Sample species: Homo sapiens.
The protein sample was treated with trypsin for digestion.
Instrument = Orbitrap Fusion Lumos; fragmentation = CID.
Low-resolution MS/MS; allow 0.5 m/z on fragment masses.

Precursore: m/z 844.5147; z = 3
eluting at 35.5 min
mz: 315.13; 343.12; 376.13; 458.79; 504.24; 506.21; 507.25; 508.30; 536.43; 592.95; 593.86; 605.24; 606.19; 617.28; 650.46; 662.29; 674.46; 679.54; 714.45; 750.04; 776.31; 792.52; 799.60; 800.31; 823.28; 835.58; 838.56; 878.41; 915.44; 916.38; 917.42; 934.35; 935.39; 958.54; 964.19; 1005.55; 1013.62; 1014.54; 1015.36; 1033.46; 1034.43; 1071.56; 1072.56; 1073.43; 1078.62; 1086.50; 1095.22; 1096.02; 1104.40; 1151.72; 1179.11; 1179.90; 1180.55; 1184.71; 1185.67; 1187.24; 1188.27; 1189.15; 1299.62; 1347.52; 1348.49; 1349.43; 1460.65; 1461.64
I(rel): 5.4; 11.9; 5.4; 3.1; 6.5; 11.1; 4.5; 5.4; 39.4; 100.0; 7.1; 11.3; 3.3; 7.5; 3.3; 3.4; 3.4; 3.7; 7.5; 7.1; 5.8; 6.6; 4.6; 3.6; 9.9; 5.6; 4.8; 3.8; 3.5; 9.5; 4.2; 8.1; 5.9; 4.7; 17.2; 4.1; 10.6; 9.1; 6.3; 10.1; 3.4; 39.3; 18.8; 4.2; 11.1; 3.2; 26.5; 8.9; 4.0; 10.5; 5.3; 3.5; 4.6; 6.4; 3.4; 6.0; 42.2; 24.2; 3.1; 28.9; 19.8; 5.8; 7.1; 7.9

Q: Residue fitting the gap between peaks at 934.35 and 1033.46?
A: Observed 99.11, residue mass 99.07, matched to valine (V).

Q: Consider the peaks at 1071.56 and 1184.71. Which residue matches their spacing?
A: The residue mass of leucine or isoleucine (L/I) is 113.08, which matches the gap of 113.15.

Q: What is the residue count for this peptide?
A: The peptide is 17 residues long.

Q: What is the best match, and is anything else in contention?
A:
  [TMT6plex]-IYVGNASVAQDIPK[TMT6plex]LQK[TMT6plex] (99%)

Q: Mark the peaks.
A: 315.13 a1, 343.12 b1, 376.13 y1, 504.24 y2, 506.21 b2, 507.25 b2 13C, 508.30 b8-18(2+), 536.43 y5(2+), 592.95 y6(2+), 605.24 b3, 606.19 b3 13C, 617.28 y3, 650.46 y7(2+), 662.29 b4, 674.46 b11(2+), 714.45 y8(2+), 750.04 y9(2+), 776.31 b5, 799.60 y10(2+), 878.41 y12(2+), 916.38 b7-18, 934.35 b7, 964.19 y14(2+), 1013.62 y15(2+), 1033.46 b8, 1034.43 b8 13C, 1071.56 y5, 1072.56 y5 13C, 1078.62 b16(2+), 1095.22 y16(2+), 1104.40 b9, 1184.71 y6, 1185.67 y6 13C, 1299.62 y7, 1347.52 b11, 1348.49 b11 13C, 1460.65 b12, 1461.64 b12 13C